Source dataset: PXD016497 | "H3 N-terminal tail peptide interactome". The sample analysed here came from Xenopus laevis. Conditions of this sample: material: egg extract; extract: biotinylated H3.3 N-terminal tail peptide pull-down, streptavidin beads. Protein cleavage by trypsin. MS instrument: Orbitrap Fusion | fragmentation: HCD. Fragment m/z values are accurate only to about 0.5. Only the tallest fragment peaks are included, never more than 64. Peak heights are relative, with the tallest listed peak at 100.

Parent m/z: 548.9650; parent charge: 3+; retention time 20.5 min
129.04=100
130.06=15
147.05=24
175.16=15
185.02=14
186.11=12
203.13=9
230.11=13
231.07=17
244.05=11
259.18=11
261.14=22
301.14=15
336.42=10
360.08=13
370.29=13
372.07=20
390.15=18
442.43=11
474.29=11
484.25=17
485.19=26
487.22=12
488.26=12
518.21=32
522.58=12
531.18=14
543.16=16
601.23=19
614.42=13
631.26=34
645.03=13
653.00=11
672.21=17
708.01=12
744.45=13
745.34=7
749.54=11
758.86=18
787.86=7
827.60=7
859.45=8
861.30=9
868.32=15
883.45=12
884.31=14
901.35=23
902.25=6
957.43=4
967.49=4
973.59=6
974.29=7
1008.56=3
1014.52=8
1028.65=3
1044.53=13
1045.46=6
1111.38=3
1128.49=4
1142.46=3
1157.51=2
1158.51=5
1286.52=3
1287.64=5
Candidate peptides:
- KTEEIANDIIKENK (confidence 99%)
Modifications: none | Molecular formula: C70H121N19O26 | Calculated mass: 1643.8730 Da | Share of listed intensity explained: 56% | Backbone bonds with an ion: 13 of 13 | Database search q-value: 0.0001 | Precursor neutral mass: 1643.873 Da
Identified fragments: y1-H2O at 129.04; y5 at 631.26; y4 at 518.21; y1 at 147.05; b8 at 901.35; y2 at 261.14; b5 at 601.23; y3 at 390.15; y13++ at 758.86; b6 at 672.21; precursor-H2O+++ at 543.16; b5++ at 301.14; b8-NH3 at 884.31; y9 at 1044.53; b2 at 230.11; y6 at 744.45; y9++ at 522.58; b4 at 488.26; y8++ at 487.22; y2-NH3 at 244.05; b9 at 1014.52; y7 at 859.45; y6 M+1 at 745.34; b8 M+1 at 902.25; y8 at 973.59; y9 M+1 at 1045.46; y11 at 1286.52; y10 at 1157.51